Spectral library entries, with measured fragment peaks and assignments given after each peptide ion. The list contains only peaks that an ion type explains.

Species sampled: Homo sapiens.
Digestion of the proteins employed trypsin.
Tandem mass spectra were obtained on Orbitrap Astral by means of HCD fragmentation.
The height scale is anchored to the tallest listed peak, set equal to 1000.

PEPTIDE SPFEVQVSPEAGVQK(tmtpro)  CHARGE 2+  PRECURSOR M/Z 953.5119
[
1119.633 : 383 y8
1032.598 : 904 y7
935.542 : 165 y6
806.500 : 486 y5
735.469 : 461 y4
700.362 : 121 int PFEVQV
688.325 : 439 b6
678.448 : 202 y3
601.299 : 118 int PFEVQ
579.377 : 510 y2
562.349 : 251 y2-NH3
560.269 : 344 b5
542.258 : 180 b5-H2O
532.278 : 233 a5
516.802 : 114 y7^2
473.237 : 295 int PFEV
461.200 : 842 b4
451.319 : 1000 y1
443.188 : 159 b4-H2O
374.171 : 969 int PFE
357.174 : 242 int EVQ
332.158 : 595 b3
314.149 : 607 b3-H2O
298.139 : 120 int PEA
277.117 : 442 int FE
245.128 : 201 int PF
228.133 : 251 int VQ
227.104 : 115 int PE
217.133 : 232 int PF-CO
185.091 : 277 b2
157.097 : 294 a2
120.080 : 525 immonium F
]
Certainty: 99%